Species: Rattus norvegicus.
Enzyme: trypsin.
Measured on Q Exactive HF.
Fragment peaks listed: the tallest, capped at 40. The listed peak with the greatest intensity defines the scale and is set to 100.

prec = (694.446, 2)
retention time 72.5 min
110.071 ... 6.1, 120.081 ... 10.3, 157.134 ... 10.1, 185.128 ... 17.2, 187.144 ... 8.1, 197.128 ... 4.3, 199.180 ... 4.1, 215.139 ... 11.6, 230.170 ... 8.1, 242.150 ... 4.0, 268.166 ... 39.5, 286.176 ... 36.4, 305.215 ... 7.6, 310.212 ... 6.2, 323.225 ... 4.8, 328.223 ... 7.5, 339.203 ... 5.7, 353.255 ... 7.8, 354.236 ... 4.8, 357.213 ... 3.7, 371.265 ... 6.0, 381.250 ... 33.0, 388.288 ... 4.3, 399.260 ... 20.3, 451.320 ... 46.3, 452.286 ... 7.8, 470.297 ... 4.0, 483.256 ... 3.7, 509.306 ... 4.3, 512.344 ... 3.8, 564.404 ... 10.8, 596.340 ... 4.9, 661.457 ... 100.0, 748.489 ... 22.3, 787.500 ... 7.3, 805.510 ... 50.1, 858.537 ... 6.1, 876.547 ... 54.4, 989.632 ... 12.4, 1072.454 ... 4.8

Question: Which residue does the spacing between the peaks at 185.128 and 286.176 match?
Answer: Delta = 101.048; match: threonine (T) (residue mass 101.048).

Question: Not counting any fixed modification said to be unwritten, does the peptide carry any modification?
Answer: Yes, the following: a TMTpro tag on K11.

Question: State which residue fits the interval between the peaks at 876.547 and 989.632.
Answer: Observed difference: 113.085. Matching residue: leucine or isoleucine (L/I). Residue mass: 113.084.

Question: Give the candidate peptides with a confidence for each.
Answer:
1. ALTLIAGSPLK[+304.2071] (99%)

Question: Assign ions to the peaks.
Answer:
a2 157.134
b2 185.128
internal-LT-CO 187.144
internal-LT-H2O 197.128
internal-LT 215.139
internal-IAG 242.150
b3-H2O 268.166
b3 286.176
intact tag 305.215
internal-LTL-H2O 310.212
internal-LTL 328.223
a4 371.265
b4-H2O 381.250
b4 399.260
y1 451.320
b5 512.344
y2 564.404
y3 661.457
y4 748.489
y5-H2O 787.500
y5 805.510
y6-H2O 858.537
y6 876.547
y7 989.632

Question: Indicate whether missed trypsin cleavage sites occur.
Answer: None.

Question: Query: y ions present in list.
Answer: y1, y2, y3, y4, y5, y6 and y7.

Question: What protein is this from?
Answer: Cullin-associated NEDD8-dissociated protein 1 (Cand1, P97536), residues 631 to 641.

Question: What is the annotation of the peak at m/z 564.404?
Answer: For m/z 564.404, the assignment is y2: the last 2 residues (LK), charge 1+.